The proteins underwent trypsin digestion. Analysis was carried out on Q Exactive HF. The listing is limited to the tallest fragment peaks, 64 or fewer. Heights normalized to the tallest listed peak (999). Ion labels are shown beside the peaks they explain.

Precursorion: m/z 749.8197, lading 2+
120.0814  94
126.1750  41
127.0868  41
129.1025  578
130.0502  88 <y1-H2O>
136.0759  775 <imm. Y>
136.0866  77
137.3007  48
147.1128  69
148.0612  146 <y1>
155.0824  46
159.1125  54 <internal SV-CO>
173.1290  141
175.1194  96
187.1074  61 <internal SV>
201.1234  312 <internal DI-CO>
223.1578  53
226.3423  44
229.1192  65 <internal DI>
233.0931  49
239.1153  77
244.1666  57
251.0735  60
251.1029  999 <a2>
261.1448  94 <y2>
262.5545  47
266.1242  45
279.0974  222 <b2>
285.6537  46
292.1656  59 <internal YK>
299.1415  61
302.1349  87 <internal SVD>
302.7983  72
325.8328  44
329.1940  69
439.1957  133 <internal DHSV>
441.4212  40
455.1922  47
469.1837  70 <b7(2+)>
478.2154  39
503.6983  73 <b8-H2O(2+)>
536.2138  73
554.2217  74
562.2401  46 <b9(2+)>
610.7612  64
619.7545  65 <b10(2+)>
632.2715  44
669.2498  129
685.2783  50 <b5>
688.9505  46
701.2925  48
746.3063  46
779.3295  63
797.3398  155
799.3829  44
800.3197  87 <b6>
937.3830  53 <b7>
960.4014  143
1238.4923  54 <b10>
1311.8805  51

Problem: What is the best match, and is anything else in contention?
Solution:
  DYYKDDHSVDIE (0.99)

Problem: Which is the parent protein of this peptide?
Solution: GPI anchored protein, putative (AFUA_4G09600, Q4WPK6, Aspergillus fumigatus), residues 303 to 314.

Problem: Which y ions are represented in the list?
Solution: y1 and y2.